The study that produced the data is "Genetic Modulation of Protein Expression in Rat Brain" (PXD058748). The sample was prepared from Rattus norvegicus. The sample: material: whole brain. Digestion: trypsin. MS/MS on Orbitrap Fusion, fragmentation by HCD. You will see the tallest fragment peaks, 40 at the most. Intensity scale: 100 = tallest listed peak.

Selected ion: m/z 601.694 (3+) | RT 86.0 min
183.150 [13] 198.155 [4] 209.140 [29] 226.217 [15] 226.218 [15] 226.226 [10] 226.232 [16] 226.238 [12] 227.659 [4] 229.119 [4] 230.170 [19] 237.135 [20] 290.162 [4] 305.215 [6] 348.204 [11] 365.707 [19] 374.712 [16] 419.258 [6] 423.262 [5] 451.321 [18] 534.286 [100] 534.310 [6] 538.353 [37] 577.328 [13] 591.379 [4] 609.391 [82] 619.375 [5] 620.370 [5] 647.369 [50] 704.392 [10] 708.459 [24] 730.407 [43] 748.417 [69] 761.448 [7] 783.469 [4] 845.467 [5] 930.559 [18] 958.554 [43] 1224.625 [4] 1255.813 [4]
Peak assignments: HV-CO internal 209.140, DI internal 229.119, HV internal 237.135, intact tag 305.215, PLH internal 348.204, b1 419.258, y5^2 423.262, y1 451.321, b2 534.286, y2 538.353, y3-H2O 591.379, y3 609.391, a3 619.375, b3 647.369, y4 708.459, b4-H2O 730.407, b4 748.417, b5 845.467, a6 930.559, b6 958.554
Candidate: [+304.2071]-NDITPLHVASK[+304.2071] (high, 99%)
Theoretical neutral mass: 1802.0547 Da | Intensity explained: 74% | Bond coverage: 10 of 10 | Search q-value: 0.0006 | Residues whose order the peaks leave open: none